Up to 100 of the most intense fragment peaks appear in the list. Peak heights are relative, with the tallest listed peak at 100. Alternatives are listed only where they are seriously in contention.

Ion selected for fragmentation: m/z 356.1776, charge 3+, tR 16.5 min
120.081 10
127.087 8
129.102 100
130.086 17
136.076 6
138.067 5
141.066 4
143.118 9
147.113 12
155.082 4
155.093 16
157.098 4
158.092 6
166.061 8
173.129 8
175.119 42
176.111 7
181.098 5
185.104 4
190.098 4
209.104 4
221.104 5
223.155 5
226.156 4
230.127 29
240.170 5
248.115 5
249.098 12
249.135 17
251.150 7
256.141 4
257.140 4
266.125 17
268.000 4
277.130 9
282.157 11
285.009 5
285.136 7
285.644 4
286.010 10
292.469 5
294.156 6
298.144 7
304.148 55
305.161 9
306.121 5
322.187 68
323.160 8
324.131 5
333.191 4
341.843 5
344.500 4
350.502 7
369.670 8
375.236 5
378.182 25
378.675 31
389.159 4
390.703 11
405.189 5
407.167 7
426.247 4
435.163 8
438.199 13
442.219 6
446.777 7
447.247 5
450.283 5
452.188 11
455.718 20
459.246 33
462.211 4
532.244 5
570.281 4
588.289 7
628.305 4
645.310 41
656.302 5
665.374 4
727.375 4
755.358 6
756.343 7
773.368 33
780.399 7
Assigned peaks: immonium F = 120.081; a1 = 129.102; b1 = 157.098; y1-NH3 = 158.092; y1 = 175.119; y3^2 = 230.127; internal-HF-CO = 257.140; internal-HQ = 266.125; internal-HF = 285.136; y4-H2O^2 = 285.644; b2 = 294.156; y7^3 = 304.148; y2-NH3 = 305.161; internal-GEH-H2O = 306.121; y2 = 322.187; y5^2 = 323.160; internal-GEH = 324.131; parent-NH3^3 = 350.502; y6-H2O^2 = 378.182; y6-NH3^2 = 378.675; b3-NH3 = 405.189; y3-NH3 = 442.219; internal-HQGE = 452.188; y7^2 = 455.718; y3 = 459.246; b4-NH3 = 462.211; y4-H2O = 570.281; y4 = 588.289; y5 = 645.310; y6-H2O = 755.358; y6-NH3 = 756.343; y6 = 773.368
First choice: (carb)-IHQGEHFR
Conf.: almost certain, 99%
Modifications: carbamylation on the N-terminus; Formula: C46H67N17O13; Intensity explained: 64%; Bonds covered: 7 of 7; Organism: Homo sapiens

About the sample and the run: Species of origin: Homo sapiens. The digesting enzyme was trypsin. The spectra were recorded with HCD fragmentation.